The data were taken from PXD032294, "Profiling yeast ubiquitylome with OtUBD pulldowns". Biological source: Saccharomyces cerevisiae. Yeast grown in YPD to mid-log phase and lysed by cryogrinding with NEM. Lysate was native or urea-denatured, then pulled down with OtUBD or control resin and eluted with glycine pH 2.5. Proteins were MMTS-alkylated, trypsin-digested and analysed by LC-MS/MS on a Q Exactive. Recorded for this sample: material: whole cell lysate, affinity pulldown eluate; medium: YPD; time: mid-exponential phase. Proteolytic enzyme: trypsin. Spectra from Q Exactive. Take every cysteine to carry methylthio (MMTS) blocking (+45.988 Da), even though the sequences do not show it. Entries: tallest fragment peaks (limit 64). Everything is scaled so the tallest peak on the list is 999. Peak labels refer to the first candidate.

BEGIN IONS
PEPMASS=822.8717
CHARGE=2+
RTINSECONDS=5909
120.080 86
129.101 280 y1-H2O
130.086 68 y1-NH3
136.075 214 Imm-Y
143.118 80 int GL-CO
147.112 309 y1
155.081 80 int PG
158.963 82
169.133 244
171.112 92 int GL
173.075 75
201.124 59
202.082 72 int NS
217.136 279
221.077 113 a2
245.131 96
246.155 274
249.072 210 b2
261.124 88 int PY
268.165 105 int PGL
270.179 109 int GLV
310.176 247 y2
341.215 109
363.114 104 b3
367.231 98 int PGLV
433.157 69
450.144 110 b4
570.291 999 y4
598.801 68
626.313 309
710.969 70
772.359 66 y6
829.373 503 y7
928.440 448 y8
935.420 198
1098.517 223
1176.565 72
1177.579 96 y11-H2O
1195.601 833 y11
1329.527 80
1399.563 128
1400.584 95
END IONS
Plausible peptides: {"VCNSPGLVGSDPYYK": "99%"}
Modified residues: only the fixed ones | Share of listed intensity explained: 67% | Backbone bonds with an ion: 9 of 14 | Measured neutral mass: 1643.729 Da | Order taken from the database: V1-C2, P5-L7, S10-D11, P12-Y13